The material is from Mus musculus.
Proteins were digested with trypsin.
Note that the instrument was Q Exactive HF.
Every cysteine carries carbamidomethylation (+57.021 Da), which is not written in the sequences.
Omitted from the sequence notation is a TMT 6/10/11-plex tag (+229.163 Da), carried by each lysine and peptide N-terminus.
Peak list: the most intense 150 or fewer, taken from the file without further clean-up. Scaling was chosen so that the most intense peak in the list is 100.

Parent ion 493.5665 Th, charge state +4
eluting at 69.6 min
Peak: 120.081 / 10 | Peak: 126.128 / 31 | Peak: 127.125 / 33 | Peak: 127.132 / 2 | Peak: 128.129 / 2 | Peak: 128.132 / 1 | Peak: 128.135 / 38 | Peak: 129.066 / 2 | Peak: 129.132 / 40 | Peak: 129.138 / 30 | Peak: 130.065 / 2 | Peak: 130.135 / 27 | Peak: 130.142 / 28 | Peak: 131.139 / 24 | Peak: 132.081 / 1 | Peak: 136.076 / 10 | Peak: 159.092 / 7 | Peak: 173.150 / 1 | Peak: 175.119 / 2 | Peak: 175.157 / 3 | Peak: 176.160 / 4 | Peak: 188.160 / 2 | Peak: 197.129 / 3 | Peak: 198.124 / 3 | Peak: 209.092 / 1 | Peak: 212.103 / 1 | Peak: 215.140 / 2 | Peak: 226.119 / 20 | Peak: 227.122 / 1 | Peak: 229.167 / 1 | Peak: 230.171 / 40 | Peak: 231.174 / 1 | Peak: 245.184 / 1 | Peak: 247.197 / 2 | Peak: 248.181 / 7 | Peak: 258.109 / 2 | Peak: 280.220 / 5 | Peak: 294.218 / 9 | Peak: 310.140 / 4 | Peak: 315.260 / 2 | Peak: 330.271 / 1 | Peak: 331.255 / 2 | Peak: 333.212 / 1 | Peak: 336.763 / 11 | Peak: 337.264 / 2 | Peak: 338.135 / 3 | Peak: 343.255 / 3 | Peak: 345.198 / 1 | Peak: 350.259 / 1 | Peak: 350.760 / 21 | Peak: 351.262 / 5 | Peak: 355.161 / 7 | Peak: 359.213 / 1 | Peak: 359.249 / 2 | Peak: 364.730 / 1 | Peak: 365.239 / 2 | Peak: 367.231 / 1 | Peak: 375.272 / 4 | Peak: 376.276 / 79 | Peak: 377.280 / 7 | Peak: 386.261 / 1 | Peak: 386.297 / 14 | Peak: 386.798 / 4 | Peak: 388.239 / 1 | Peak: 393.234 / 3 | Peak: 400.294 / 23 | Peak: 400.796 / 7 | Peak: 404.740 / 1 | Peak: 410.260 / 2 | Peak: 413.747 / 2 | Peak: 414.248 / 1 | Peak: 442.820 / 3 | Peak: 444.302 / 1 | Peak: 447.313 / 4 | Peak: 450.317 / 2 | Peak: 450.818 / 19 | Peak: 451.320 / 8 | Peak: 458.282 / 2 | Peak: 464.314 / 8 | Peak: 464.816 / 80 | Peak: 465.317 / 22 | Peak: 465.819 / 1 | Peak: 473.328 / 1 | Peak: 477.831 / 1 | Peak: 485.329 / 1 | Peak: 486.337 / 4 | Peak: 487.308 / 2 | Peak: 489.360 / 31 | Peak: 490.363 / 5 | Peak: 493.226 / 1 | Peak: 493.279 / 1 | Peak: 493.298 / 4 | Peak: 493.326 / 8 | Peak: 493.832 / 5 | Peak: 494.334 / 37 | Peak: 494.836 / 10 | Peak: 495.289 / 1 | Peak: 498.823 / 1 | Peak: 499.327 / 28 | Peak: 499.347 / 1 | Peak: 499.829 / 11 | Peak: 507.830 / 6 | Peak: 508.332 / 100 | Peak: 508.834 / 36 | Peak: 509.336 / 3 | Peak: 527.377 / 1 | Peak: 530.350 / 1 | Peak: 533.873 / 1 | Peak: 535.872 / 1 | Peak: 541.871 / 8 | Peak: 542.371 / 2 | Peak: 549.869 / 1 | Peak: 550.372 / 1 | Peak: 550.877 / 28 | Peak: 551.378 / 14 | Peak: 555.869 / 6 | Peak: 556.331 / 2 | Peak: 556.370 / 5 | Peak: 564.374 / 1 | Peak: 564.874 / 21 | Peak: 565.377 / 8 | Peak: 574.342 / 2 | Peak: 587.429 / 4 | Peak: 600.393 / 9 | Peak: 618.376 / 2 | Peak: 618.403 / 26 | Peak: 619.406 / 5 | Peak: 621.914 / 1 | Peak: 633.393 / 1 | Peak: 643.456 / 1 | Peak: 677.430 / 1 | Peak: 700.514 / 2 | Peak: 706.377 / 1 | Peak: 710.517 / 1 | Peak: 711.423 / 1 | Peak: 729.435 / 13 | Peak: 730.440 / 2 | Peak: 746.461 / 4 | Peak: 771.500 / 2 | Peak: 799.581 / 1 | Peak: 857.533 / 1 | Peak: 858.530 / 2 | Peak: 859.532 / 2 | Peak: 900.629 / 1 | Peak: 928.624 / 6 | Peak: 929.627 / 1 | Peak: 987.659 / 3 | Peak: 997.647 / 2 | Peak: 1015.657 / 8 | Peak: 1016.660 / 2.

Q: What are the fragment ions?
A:
376.276 → y1
489.360 → y2
245.184 → y2^2
618.403 → y3
746.461 → y4
587.429 → b1
294.218 → b1^2
700.514 → b2
350.760 → b2^2
799.581 → b3
400.294 → b3^2
928.624 → b4
464.816 → b4^2
1015.657 → b5
508.332 → b5^2
564.874 → b6^2
677.430 → b8^2
359.249 → y1-17
600.393 → y3-18
729.435 → y4-17
364.730 → y4-18^2
413.747 → y5-17^2
997.647 → b5-18
499.327 → b5-18^2
555.869 → b6-18^2
900.629 → a4
987.659 → a5
198.124 → PQ-28 internal
226.119 → PQ internal
258.109 → QE internal
355.161 → PQE internal
230.171 → whole tag
126.128 → reporter
127.125 → reporter
127.132 → reporter
128.129 → reporter
128.132 → reporter
128.135 → reporter
129.132 → reporter
129.138 → reporter
130.135 → reporter
130.142 → reporter
131.139 → reporter
227.122 → PQ internal isotope
231.174 → whole tag isotope
351.262 → b2^2 isotope
377.280 → y1 isotope
400.796 → b3^2 isotope
414.248 → y5-17^2 isotope
465.317 → b4^2 isotope
465.819 → b4^2 2nd isotope
490.363 → y2 isotope
499.829 → b5-18^2 isotope
508.834 → b5^2 isotope
509.336 → b5^2 2nd isotope
556.370 → b6-18^2 isotope
565.377 → b6^2 isotope
619.406 → y3 isotope
730.440 → y4-17 isotope
929.627 → b4 isotope
1016.660 → b5 isotope

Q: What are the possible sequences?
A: KLVESLPQEIK, 99%

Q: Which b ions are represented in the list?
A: b1, b2, b3, b4, b5, b6 and b8.